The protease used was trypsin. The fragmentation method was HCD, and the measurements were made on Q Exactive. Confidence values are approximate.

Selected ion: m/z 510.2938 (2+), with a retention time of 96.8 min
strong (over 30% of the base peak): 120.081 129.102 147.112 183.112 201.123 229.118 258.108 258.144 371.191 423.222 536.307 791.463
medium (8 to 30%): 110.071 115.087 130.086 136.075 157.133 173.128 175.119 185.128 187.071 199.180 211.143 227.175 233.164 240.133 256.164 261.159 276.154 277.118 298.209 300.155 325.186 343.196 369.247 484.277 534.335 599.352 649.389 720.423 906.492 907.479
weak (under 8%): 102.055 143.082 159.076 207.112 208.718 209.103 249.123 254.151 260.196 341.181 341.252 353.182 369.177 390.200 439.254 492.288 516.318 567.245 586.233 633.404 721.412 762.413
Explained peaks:
* 102.055 = imm. E
* 115.087 = int(AA-CO)
* 120.081 = imm. F
* 129.102 = y1-H2O
* 130.086 = y1-NH3
* 143.082 = int(AA)
* 147.112 = y1
* 157.133 = int(AI-CO)
* 159.076 = int(DA-CO)
* 185.128 = int(AI)
* 187.071 = int(DA)
* 199.180 = int(II-CO)
* 201.123 = a2
* 227.175 = int(II)
* 229.118 = b2
* 233.164 = int(IF-CO)
* 249.123 = int(FE-CO)
* 256.164 = int(AAI)
* 258.108 = int(DAA)
* 258.144 = y2-H2O
* 261.159 = int(IF)
* 276.154 = y2
* 277.118 = int(FE)
* 298.209 = int(AII)
* 300.155 = b3
* 343.196 = a4
* 353.182 = b4-H2O
* 369.247 = int(AAII)
* 371.191 = b4
* 390.200 = int(IFE)
* 423.222 = y3
* 484.277 = b5
* 536.307 = y4
* 649.389 = y5
* 720.423 = y6
* 791.463 = y7
* 906.492 = y8
What it could be:
#1 LDAAIIFEK, probability 99%
Formula: C48H78N10O14
Calculated monoisotopic mass: 1018.5699 Da
Precursor mass error: +3.1 ppm
Share of listed intensity explained: 78%
Bond coverage: 8 of 8
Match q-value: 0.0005
Residues whose order the peaks leave open: none